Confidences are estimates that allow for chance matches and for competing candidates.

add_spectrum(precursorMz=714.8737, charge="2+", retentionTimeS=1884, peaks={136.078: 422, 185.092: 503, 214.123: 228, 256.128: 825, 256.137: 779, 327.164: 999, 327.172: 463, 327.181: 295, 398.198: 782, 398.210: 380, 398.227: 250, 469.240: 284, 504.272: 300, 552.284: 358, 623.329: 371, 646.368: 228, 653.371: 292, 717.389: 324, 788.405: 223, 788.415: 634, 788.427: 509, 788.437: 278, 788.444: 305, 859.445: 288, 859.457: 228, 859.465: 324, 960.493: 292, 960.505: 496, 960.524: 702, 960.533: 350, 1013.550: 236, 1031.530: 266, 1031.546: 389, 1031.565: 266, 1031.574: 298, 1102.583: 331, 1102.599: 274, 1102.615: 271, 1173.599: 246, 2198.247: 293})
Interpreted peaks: y4 (504.272), y7 +AAA (717.389), y8 +A (788.427), y9 +A (859.465), y10 +T (960.505), y11 +A (1031.546), y12 +A (1102.583), y13 +A (1173.599), b2 +(+42.01)-AA (185.092), b3 +A (256.128), b4 +A (327.164), b5 +A (398.198), b6 +A (469.240), y11-H2O (1013.550), b7-H2O (552.284)
Top candidate: (+42.01)-AAAAAATAAAAASIRE
ID confidence: secure, 99%
Alternatives: none
PTMs: acetylation on the N-terminus | Formula: C59H101N19O22 | Share of listed intensity explained: 44% | Source protein: Sec1 family domain-containing protein 1 (SCFD1, Q8WVM8) | Taxon: Homo sapiens

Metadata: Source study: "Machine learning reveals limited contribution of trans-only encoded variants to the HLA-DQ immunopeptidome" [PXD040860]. Biological source: Homo sapiens. The sample: run type: fraction series; strain: IHW09090; material: HLA-homozygous B lymphoblastoid cells; medium: RPMI with 15% fetal bovine serum and sodium pyruvate; extract: HLA-DQ-bound peptides (SPVL3 antibody affinity eluate); fraction: RP-HPLC fraction 23. Enzyme: none (no digestion step). Instrument of acquisition: TripleTOF 5600.